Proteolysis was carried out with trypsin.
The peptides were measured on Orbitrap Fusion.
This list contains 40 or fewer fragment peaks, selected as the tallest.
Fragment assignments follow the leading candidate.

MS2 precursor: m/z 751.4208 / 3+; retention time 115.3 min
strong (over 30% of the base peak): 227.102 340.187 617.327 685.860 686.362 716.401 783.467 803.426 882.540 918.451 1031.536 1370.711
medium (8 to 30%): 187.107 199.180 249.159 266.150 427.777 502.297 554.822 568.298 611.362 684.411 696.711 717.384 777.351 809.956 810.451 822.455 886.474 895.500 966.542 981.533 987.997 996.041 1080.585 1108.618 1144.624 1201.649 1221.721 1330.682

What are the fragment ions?
y5 at 502.297, y6 at 617.327, y7 at 716.401, y8 at 803.426, y9 at 918.451, y10 at 1031.536, y11 at 1144.624, y13 at 1370.711, y13^2 at 685.860, b6 at 684.411, b7 at 783.467, b8 at 882.540, b10^2 at 554.822, b11 at 1221.721, b11^2 at 611.362, b15-17^2 at 809.956, internal SV at 187.107, internal PE at 227.102, internal PEI at 340.187, internal PEIID at 568.298, y13^2 13C at 686.362, b15-17^2 13C at 810.451

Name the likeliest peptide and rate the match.
AKKIDQVVPEIIDSVDGLNAK (near certain, 99%)

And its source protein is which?
Aldehyde-alcohol dehydrogenase (adhE, A0A3E2V859, Enterocloster citroniae), residues 2 to 22.

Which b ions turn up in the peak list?
b6, b7, b8, b10 and b11.

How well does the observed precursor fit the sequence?
The computed m/z is 751.4214; the error is therefore -0.8 ppm.

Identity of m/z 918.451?
What appears at m/z 918.451 is y9, namely the last 9 residues (DSVDGLNAK), charge 1+.